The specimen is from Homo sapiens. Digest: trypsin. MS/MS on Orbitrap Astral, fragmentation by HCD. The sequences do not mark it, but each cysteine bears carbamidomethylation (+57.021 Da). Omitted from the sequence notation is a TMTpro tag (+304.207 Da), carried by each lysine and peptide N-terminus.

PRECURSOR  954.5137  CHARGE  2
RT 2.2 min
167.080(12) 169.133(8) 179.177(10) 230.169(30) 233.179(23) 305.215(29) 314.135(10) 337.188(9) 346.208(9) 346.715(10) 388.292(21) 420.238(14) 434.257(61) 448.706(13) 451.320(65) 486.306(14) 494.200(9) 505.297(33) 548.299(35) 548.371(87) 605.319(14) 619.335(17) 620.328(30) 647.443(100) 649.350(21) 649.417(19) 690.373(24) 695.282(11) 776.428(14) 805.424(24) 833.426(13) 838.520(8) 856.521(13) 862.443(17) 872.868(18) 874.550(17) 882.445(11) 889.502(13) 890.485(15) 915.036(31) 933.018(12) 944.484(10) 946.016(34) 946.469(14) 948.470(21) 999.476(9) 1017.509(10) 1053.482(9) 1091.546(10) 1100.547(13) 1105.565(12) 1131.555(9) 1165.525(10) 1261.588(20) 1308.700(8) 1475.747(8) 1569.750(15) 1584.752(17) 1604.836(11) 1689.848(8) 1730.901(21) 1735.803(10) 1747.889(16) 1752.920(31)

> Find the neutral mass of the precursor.
1907.013 Da, i.e. (m/z − 1.00728) × 2.

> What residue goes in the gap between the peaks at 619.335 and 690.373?
Peak-to-peak difference 71.038; matches alanine (A), residue mass 71.037.

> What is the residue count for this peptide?
Its length is 13 residues.

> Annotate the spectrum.
intact tag: 305.215
SPE internal: 314.135
b1: 434.257
y1: 451.320
b2: 505.297
b3: 619.335
y3: 647.443
b4: 690.373
y5-NH3: 856.521
prec-NH3 2+: 946.016
b7: 948.470
b10: 1261.588

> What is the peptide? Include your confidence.
EANANGSSPEPVK (very strong, 99%)

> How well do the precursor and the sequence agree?
Error in ppm: -6.1 (calculated m/z 954.5196).

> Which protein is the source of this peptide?
MAP7 domain-containing protein 1 (MAP7D1, Q3KQU3), residues 735 to 747.

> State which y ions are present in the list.
y1 and y3.

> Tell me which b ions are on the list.
b1, b2, b3, b4, b7 and b10.